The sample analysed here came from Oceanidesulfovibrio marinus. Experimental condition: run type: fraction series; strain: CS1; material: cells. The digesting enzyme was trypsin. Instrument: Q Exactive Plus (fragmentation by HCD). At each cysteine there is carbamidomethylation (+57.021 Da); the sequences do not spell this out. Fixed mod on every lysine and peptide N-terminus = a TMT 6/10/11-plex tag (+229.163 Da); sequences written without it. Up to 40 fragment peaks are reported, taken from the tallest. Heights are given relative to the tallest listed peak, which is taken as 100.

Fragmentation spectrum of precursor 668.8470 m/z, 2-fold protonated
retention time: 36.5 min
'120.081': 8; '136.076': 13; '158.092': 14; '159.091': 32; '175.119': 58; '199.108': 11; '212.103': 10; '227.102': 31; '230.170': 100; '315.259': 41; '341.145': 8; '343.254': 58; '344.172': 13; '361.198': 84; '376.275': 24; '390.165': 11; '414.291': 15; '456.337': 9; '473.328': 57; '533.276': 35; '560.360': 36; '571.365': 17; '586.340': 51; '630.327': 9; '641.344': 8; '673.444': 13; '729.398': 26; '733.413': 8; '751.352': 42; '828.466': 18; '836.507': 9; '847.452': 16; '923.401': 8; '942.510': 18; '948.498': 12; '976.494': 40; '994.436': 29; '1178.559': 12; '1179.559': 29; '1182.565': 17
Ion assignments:
175.119,y1
361.198,y2
751.352,y5
923.401,y7
994.436,y8
343.254,b1
414.291,b2
586.340,b4
733.413,b5
847.452,b6
976.494,b7
158.092,y1-NH3
344.172,y2-NH3
315.259,a1
948.498,a7
120.081,imm. F
159.091,imm. W
230.170,tag ion
Proposed peptides: {"IAGDFNEWR": "secure"}
Modified residues: only the fixed ones; Formula: C58[13C]4H90N15[15N]O17; Precursor mass error: +1.5 ppm; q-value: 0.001; Organism: Oceanidesulfovibrio marinus